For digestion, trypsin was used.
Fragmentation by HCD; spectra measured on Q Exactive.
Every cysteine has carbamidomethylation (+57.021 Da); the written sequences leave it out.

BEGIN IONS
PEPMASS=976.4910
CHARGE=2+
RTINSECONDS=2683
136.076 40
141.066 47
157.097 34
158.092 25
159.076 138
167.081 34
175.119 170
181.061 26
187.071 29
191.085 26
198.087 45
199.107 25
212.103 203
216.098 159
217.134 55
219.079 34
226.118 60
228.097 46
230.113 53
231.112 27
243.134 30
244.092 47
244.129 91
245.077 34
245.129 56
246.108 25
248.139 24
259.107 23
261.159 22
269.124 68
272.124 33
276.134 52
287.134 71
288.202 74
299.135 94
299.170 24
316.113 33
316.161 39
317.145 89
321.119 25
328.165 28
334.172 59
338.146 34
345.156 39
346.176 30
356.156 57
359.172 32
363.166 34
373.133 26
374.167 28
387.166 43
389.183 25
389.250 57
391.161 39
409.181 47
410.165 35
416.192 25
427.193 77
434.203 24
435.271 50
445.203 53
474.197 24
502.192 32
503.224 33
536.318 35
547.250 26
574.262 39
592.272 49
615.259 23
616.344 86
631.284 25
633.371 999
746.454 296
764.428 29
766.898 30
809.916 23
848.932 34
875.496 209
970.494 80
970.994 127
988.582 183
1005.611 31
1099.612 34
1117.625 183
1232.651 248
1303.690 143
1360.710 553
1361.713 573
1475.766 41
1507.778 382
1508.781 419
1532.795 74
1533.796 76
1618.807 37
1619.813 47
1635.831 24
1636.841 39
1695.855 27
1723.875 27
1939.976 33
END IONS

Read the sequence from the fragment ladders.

The precursor appears at m/z 976.4910 with charge 2+; its neutral mass is 1950.967 Da.

The y-ion series, read from the C-terminus, with a start of 19.018 (water plus a proton):
y1 175.119: +156.101 = R
y2 288.202: +113.083 = L/I
y3 435.271: +147.069 = F
y4 536.318: +101.047 = T
y5 633.371: +97.053 = P
y6 746.454: +113.083 = L/I
y7 875.496: +129.042 = E
y8 988.582: +113.086 = L/I
y9 1117.625: +129.043 = E
y10 1232.651: +115.026 = D
y11 1303.690: +71.039 = A
y12 1360.710: +57.020 = G
y13 1507.778: +147.068 = F
y14 1635.831: +128.053 = Q
Intact peptide (MH+) less the final y ion: 316.14 = a gap (could be C(+57.02) + R, in either order)

The b series is read from the N-terminus and starts from a proton (1.007):
b2 159.076: +158.069 = a gap (could be A + S, or G + T, in either order)
b3 230.113: +71.037 = A
b4 317.145: +87.032 = S
b5 445.203: +128.058 = Q
b6 592.272: +147.069 = F

Partial sequence: [gap 158.069]ASQFGADELELPTFLR. Read L as L or I.

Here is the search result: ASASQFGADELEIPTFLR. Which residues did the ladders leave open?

AS weighs 158.069, for the gap of 158.069.
Calculated mass 1950.969 Da; observed 1950.967 Da.

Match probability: 0.99
Identified fragments:
- b2-H2O, 141.066
- y1-NH3, 158.092
- b2, 159.076
- y1, 175.119
- int. AD, 187.071
- int. SQ-H2O, 198.087
- int. PT, 199.107
- b3-H2O, 212.103
- int. SQ, 216.098
- int. SAS-H2O, 228.097
- b3, 230.113
- int. EL, 243.134
- int. GAD, 244.092
- int. DE, 245.077
- int. SAS, 246.108
- int. QF-CO, 248.139
- int. FL, 261.159
- int. ASQ-H2O, 269.124
- int. QF, 276.134
- int. ASQ, 287.134
- y2, 288.202
- b4-H2O, 299.135
- int. ADE, 316.113
- b4, 317.145
- int. PTF-H2O, 328.165
- int. SQF-H2O, 345.156
- int. PTF, 346.176
- int. SQF, 363.166
- int. GADE, 373.133
- int. SASQ, 374.167
- int. FGAD, 391.161
- b5-H2O, 427.193
- int. ASQF, 434.203
- y3, 435.271
- b5, 445.203
- y4, 536.318
- b6-H2O, 574.262
- b6, 592.272
- y5-NH3, 616.344
- b7-H2O, 631.284
- y5, 633.371
- y6, 746.454
- y7, 875.496
- y8, 988.582
- y9-H2O, 1099.612
- y9, 1117.625
- y10, 1232.651
- y11, 1303.690
- y12, 1360.710
- y12 M+1, 1361.713
- y13, 1507.778
- y13 M+1, 1508.781
- y14-NH3, 1618.807
- y14-NH3 M+1, 1619.813
- y14, 1635.831
- y14 M+1, 1636.841